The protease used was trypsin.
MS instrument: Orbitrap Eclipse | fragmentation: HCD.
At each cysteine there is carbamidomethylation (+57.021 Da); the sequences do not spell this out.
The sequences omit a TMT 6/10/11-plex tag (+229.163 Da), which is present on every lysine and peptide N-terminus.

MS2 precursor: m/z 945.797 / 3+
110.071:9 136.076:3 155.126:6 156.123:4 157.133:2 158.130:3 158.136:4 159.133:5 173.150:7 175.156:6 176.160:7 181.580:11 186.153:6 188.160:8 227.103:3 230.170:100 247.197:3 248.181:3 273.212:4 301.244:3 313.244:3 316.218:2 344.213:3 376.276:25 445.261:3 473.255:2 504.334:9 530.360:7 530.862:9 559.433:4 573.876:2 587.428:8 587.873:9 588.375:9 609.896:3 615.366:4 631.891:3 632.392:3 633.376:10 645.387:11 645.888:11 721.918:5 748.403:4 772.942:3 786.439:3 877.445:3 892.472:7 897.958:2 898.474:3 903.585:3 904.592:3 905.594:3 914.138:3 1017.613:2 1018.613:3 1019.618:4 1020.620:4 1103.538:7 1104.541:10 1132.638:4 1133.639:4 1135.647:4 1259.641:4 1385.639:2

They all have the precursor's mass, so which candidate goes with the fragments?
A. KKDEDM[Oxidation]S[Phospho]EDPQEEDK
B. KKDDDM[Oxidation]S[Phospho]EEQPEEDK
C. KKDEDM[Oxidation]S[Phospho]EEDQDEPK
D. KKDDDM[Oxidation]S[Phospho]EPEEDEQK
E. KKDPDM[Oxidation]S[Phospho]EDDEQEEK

Chosen: D (KKDDDM[Oxidation]S[Phospho]EPEEDEQK).

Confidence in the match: almost certain
Annotation: [(230.170, "cleaved tag"), (376.276, "y1"), (645.888, "b5^2+ 13C"), (645.387, "b5^2+"), (633.376, "y3"), (588.375, "b4^2+ 13C"), (504.334, "y2"), (587.873, "b4^2+"), (530.862, "b3^2+ 13C"), (587.428, "b1"), (530.360, "b3^2+"), (1103.538, "y7"), (748.403, "y4"), (559.433, "a1"), (615.366, "y3-H2O"), (877.445, "y5")]